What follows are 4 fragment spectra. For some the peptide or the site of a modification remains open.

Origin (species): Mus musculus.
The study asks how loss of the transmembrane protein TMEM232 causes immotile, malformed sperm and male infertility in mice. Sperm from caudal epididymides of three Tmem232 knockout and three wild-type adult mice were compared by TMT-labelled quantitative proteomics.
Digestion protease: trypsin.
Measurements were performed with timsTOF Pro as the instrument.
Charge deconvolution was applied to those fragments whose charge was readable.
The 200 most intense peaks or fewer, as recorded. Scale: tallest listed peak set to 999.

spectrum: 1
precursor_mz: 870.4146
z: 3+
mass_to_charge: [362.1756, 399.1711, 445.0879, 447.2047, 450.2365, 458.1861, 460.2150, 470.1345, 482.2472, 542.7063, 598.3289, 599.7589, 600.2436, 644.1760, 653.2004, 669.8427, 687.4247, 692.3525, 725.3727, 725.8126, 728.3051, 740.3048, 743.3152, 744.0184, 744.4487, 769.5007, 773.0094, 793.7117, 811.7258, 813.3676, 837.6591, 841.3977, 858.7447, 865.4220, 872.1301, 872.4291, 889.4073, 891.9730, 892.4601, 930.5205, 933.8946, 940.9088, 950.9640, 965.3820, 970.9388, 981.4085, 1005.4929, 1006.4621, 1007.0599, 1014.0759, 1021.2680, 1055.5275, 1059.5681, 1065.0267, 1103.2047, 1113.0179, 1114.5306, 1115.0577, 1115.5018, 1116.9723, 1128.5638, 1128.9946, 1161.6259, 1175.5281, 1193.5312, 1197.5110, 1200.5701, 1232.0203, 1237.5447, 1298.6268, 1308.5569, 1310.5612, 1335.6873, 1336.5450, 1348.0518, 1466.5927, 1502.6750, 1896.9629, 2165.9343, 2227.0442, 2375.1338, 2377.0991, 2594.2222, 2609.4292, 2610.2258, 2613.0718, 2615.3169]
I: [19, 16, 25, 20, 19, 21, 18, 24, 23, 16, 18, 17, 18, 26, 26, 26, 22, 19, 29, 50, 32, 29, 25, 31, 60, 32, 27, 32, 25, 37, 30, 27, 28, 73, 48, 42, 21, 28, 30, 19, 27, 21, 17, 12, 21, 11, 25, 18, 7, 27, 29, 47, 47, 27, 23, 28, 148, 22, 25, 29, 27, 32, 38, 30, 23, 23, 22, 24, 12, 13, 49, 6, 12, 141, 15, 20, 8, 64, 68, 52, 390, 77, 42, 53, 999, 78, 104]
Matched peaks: 600.2436 b10^2, 744.4487 y6, 1059.5681 y8, 1114.5306 y18^2, 1175.5281 b19^2, 1308.5569 a11, 1336.5450 b11, 1896.9629 y15, 2165.9343 b17, 2375.1338 y19
Plausible peptides: {"SFFTDDDKQDHLTWEWNLAIK": "highly likely, 90%"}
Mods: none; Chemical formula: C120H169N29O37; Organism: Mus musculus

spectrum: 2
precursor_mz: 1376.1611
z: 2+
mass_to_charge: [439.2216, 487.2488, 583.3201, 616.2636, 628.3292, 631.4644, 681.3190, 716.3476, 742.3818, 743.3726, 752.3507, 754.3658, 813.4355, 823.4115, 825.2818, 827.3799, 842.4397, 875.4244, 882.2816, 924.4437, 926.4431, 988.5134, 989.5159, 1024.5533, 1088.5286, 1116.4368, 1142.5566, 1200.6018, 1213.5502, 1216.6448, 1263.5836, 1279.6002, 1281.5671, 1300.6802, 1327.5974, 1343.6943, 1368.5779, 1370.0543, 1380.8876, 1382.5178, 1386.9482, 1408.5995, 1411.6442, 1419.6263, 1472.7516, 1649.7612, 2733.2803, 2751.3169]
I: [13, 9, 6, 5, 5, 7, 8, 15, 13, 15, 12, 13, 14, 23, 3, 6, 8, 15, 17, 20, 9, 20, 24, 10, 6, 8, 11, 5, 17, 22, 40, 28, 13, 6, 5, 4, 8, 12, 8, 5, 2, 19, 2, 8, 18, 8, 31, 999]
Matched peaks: 439.2216 y3, 628.3292 b7, 681.3190 y5, 742.3818 b8, 752.3507 y6, 823.4115 y7, 924.4437 y8, 988.5134 b10, 989.5159 b10+i, 1279.6002 y11, 1343.6943 b13, 1408.5995 y12, 1472.7516 b14, 1649.7612 y14, 2751.3169 precursor
Plausible peptides: {"LLGADSANVFNIQEPEETAANQEYK": "highly likely, 90%"}
Mods: none; Chemical formula: C119H183N31O44

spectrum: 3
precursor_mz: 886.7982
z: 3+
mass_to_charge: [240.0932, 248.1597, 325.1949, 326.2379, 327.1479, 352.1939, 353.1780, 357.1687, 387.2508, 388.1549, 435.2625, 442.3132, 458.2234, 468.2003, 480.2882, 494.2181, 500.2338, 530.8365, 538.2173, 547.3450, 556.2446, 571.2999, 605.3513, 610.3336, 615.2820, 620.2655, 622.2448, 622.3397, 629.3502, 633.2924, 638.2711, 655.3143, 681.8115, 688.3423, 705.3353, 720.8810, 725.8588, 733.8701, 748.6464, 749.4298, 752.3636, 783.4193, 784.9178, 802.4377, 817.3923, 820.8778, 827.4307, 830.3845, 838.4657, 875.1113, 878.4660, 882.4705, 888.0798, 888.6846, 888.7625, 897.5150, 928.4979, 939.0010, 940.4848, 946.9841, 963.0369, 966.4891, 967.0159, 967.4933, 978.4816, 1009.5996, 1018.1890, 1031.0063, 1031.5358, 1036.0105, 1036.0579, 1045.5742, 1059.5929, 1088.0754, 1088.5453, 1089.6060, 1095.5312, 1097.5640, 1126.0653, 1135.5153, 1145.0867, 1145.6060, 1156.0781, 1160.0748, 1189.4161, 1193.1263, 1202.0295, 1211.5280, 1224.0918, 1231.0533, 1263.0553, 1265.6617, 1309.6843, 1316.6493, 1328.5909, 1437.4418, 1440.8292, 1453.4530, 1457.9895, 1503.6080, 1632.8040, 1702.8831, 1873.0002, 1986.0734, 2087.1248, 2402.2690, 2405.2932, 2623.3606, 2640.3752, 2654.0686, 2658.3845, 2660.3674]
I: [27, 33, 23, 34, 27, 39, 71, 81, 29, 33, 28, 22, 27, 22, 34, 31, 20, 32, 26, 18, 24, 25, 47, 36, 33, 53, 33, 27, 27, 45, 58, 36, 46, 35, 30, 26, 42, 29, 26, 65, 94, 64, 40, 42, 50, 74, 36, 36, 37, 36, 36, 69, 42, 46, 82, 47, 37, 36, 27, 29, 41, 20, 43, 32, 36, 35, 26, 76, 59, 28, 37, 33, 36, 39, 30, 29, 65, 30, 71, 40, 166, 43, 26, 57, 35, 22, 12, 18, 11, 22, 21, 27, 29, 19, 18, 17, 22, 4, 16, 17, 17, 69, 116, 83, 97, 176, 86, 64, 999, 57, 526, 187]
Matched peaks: 240.0932 b2-NH3, 248.1597 y2, 352.1939 b3-H2O, 353.1780 b3-NH3, 468.2003 b4-NH3, 494.2181 internal-HPVC[Carbamidomethyl], 547.3450 y5, 605.3513 y11^2, 655.3143 b6-H2O, 749.4298 y7, 752.3636 b14-NH3^2, 783.4193 y14^2, 928.4979 y17-NH3^2, 946.9841 b17-NH3^2, 1009.5996 y9, 1145.0867 y21^2, 1193.1263 y22-NH3^2, 1265.6617 y23^2, 1702.8831 y15, 1873.0002 y17, 1986.0734 y18, 2087.1248 y19, 2402.2690 y22, 2658.3845 precursor
Plausible peptides: {"QQLDSTIGIHPVC[Carbamidomethyl]AEIFTTLSVTK": "almost certain, 99%"}
Mods: carbamidomethylation on C13; Chemical formula: C117H192N30O38S; Organism: Mus musculus

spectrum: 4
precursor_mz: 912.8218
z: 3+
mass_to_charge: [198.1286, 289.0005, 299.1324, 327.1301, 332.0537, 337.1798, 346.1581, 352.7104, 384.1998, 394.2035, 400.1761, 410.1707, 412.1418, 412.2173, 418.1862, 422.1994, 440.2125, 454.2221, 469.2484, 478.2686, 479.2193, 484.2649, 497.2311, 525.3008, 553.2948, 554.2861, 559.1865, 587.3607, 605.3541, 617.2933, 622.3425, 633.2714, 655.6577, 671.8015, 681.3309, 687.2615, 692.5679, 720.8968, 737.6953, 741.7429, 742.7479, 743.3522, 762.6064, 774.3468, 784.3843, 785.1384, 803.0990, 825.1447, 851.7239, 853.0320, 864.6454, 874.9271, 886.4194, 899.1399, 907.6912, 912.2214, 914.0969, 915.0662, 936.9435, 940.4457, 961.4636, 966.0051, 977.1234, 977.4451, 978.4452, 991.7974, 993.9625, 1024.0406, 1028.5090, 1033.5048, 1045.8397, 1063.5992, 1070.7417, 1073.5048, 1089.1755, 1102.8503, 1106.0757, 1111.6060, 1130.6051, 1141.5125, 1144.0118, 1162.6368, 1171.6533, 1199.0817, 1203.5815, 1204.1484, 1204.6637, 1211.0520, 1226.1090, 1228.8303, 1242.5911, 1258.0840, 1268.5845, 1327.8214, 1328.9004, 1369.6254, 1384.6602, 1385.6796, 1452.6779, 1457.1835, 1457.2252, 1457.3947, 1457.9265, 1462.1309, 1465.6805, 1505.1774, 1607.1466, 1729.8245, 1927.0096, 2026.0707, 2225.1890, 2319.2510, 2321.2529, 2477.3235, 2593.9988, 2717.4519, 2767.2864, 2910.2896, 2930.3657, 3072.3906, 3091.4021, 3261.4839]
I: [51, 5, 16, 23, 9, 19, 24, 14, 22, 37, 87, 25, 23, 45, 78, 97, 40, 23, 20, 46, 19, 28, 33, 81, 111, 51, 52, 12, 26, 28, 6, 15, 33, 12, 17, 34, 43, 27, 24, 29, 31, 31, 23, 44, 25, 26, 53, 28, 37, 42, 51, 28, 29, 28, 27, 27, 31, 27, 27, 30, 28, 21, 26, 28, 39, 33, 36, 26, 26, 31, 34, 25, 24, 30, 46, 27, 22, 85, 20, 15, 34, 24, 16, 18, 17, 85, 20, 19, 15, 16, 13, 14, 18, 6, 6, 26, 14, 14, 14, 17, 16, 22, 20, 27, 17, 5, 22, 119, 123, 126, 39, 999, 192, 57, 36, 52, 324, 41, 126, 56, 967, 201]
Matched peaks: 469.2484 internal-QSRP, 497.2311 b6-H2O, 1111.6060 y20^2, 1171.6533 y10, 1927.0096 y17, 2026.0707 y18, 2319.2510 y21, 2477.3235 y23
Plausible peptides: {"TSAASPPVVPSAEQSRPIVEEELSKK": "about even, 60%", "anything else": "about even, 40%"}